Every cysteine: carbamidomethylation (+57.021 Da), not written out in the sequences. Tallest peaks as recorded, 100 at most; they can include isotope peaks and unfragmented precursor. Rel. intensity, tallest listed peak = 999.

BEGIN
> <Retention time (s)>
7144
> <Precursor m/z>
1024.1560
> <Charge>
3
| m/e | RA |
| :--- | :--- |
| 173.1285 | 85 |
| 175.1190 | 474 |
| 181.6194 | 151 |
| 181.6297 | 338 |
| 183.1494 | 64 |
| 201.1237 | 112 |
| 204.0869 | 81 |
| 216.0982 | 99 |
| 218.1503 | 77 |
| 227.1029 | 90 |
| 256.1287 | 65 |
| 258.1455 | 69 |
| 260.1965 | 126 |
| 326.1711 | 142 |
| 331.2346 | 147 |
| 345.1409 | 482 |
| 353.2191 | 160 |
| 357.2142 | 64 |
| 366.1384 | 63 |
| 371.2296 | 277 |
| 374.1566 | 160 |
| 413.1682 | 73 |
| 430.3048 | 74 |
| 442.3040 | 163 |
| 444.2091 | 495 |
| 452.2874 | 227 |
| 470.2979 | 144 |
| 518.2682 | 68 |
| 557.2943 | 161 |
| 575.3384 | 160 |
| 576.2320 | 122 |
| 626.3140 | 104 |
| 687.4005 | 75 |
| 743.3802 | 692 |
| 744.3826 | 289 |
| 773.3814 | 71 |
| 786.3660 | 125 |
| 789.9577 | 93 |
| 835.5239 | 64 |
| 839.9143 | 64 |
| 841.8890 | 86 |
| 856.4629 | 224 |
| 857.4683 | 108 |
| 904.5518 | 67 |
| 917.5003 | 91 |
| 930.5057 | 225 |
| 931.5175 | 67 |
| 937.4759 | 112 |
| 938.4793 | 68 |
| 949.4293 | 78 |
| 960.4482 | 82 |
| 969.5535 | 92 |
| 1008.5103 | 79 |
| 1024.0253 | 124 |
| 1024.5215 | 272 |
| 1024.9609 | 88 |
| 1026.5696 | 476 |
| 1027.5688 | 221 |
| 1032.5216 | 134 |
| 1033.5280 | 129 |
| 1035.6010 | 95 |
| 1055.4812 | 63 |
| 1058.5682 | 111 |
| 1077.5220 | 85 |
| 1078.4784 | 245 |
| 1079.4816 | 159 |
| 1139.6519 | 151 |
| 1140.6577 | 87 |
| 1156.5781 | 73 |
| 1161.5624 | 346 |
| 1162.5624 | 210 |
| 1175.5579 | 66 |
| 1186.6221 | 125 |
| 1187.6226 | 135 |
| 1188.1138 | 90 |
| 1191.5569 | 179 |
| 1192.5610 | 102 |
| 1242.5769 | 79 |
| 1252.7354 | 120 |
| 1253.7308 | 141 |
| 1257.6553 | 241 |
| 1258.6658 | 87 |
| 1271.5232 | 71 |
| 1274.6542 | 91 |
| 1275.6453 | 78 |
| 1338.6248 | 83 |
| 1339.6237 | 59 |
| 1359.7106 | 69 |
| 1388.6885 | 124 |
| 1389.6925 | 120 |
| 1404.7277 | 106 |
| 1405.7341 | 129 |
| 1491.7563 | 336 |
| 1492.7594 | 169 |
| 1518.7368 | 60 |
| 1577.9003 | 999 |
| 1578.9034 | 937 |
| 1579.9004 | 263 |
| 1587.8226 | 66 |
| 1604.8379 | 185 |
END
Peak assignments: y(2)+ 260.20, y(4)-H2O+ 470.30, y(5)+ 575.34, b(5)+ 576.23, b(7)+ 786.37, y(8)+ 917.50, b(8)+ 949.43, y(9)+ 1032.52, y(9)+ isotope 1033.53, b(9)+ 1078.48, b(9)+ isotope 1079.48, y(10)+ 1161.56, y(10)+ isotope 1162.56, b(10)+ 1191.56, b(10)+ isotope 1192.56, y(11)+ 1274.65, b(11)+ 1338.62, b(11)+ isotope 1339.62, y(12)+ 1388.69, y(12)+ isotope 1389.69
Best match: YPDEAPLYEIFSQENLEDNDISDILK
Certainty: high
Calculated mass: 3069.4343 Da | Bond coverage: 13 of 25 | Protein: RWD domain-containing protein 1 (Rwdd1, A0A8C2LDH2) | Organism: Cricetulus griseus | Neutral mass: 3069.446 Da | Order taken from the database: Y1-A5, P6-L7, S12-E14, N19-I21, S22-I24, L25-K26

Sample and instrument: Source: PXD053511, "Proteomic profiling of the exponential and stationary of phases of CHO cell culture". This one is from Cricetulus griseus. Conditions of this sample: strain: CHO-K1GS (non-antibody producing); material: cell pellet; medium: CD FortiCHO with 4 mM L-glutamine; treatment: cycloheximide before harvest; dose: 100 µg/ml for 5 min; time: 96 h (exponential phase). Digestion of the proteins employed trypsin. How were the spectra acquired? On Orbitrap Eclipse, using HCD.